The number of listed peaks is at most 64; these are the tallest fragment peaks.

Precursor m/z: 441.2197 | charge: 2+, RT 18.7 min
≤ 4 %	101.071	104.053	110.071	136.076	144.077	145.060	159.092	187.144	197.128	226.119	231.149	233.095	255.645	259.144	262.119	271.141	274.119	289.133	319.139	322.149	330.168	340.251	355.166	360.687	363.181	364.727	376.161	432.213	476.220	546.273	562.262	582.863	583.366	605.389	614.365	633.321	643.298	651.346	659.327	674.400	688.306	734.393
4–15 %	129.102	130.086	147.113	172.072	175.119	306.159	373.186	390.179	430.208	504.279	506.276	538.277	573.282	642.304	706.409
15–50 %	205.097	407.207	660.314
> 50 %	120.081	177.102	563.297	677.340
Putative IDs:
1) GFNGVTMR | confident, 99%
Modifications: none
Mass error: +2.6 ppm
Source protein: Transcriptional regulator, TetR family (Amuc_0377, B2UNA4)
Species: Akkermansia muciniphila
Annotated peaks: y6 = 677.340; a2 = 177.102; y5 = 563.297; immonium F = 120.081; y3 = 407.207; y6-NH3 = 660.314; b2 = 205.097; y1 = 175.119; y4 = 506.276; y2 = 306.159; y3-NH3 = 390.179; internal-NG = 172.072; y2-NH3 = 289.133; b4 = 376.161; internal-NGV = 271.141; prec-H2O 2+ = 432.213; internal-FN = 262.119; y6-H2O 2+ = 330.168; y6-H2O = 659.327; b3 = 319.139; y5-NH3 = 546.273; internal-TM = 233.095; internal-NG-CO = 144.077; immonium M = 104.053

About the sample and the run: Organism(s): Akkermansia muciniphila ATCC BAA-835. Experimental condition: strain: MucT (ATCC BAA-835); material: cells; medium: basal medium; treatment: vehicle control; time: 21 h. Digestion enzyme: trypsin. Recorded with HCD fragmentation (instrument: Orbitrap Exploris 480).